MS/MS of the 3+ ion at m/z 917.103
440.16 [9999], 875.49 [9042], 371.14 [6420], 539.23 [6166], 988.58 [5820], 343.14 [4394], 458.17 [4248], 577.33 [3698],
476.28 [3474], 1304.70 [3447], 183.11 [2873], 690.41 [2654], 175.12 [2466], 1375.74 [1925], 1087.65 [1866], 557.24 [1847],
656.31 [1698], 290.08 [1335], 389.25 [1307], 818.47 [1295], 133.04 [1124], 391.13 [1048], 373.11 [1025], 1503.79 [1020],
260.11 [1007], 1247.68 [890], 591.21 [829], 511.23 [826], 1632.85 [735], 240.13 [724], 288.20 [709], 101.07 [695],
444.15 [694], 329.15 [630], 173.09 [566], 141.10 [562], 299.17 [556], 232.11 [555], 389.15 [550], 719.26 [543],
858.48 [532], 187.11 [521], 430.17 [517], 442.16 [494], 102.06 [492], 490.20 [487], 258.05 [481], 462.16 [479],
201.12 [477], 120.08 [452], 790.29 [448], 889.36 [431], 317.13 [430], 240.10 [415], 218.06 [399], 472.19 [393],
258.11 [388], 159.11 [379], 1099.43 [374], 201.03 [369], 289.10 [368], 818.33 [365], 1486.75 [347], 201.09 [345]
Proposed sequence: C(pyrocam)GGLSVVC(cam)ETAEQAGC(cam)VLGQLTSTIR
Assignment confidence: moderate, 70%
What each peak is:
| m/z | ion |
|---|---|
| 175.12 | y1 |
| 288.20 | y2 |
| 389.25 | y3 |
| 476.28 | y4 |
| 577.33 | y5 |
| 690.41 | y6 |
| 818.47 | y7 |
| 875.49 | y8 |
| 988.58 | y9 |
| 1087.65 | y10 |
| 1247.68 | y11 |
| 1304.70 | y12 |
| 1375.74 | y13 |
| 1503.79 | y14 |
| 1632.85 | y15 |
| 201.03 | b2 |
| 258.05 | b3 |
| 371.14 | b4 |
| 458.17 | b5 |
| 557.24 | b6 |
| 656.31 | b7 |
| 1486.75 | y14-NH3 |
| 440.16 | b5-H2O |
| 539.23 | b6-H2O |
| 343.14 | a4 |
| 430.17 | a5 |
| 159.11 | internal SV-CO |
| 173.09 | internal TA |
| 183.11 | internal LS-H2O |
| 187.11 | internal SV |
| 201.09 | internal AE |
| 201.12 | internal LS |
| 218.06 | internal GC(cam) |
| 232.11 | internal VC(cam)-CO |
| 240.10 | internal EQ-H2O |
| 258.11 | internal EQ |
| 260.11 | internal VC(cam) |
| 289.10 | internal AGC(cam) |
| 290.08 | internal C(cam)E |
| 299.17 | internal LGQ |
| 317.13 | internal GC(cam)V |
| 329.15 | internal AEQ |
| 373.11 | internal C(cam)ET-H2O |
| 389.15 | internal VC(cam)E |
| 391.13 | internal C(cam)ET |
| 462.16 | internal C(cam)ETA |
| 490.20 | internal VC(cam)ET |
| 101.07 | imm Q |
| 102.06 | imm E |
| 133.04 | imm C(cam) |

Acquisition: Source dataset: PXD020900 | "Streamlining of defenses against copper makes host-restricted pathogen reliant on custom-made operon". In terms of species, the sample is from Bordetella bronchiseptica. The sample: material: cells; medium: Stainer-Scholte medium. Protease: trypsin. Acquisition was done on Q Exactive.